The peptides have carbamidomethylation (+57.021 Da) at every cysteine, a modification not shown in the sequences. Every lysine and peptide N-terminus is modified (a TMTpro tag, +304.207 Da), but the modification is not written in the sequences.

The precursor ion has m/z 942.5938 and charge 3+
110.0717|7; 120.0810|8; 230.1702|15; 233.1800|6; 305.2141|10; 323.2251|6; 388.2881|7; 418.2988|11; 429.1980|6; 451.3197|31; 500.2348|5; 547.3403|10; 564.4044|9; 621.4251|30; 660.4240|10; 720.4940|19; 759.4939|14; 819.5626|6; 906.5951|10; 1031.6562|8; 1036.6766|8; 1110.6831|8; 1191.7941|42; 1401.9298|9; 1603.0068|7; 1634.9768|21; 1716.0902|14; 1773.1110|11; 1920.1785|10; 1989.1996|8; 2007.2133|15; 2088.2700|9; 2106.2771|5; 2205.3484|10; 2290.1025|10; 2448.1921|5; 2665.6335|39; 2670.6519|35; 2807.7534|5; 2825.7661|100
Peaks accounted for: 120.0810 immonium F, 305.2141 whole tag, 418.2988 b1, 451.3197 y1, 547.3403 b2, 564.4044 y2, 621.4251 y3, 660.4240 b3, 720.4940 y4, 759.4939 b4, 819.5626 y5, 906.5951 y6, 1110.6831 y8, 1191.7941 b5, 1401.9298 b7, 1603.0068 b10, 1634.9768 y14, 1716.0902 b11, 1773.1110 b12, 1920.1785 b13, 1989.1996 b14-H2O, 2007.2133 b14, 2088.2700 b15-H2O, 2106.2771 b15, 2205.3484 b16, 2825.7661 p
Top candidate: IELVKPLSGGLGFSVVGLK - 99%
Modifications: only the fixed ones; Precursor mass error: -0.6 ppm; Explained intensity: 73%; Cleavages seen: 15 of 18; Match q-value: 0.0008; Protein match: Multiple PDZ domain protein (MPDZ, A0A9F5MRY7); Position in protein: 142-160; Organism: Python bivittatus

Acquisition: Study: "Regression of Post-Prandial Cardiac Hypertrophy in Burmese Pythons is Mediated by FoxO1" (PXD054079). Taxon: Python bivittatus. The sample: material: heart ventricle tissue; mixed: pooled feeding timepoints (TMT multiplex). The digestion used trypsin. Acquisition was done on Q Exactive HF-X. The software merged each recognised isotope cluster into one peak at charge 1.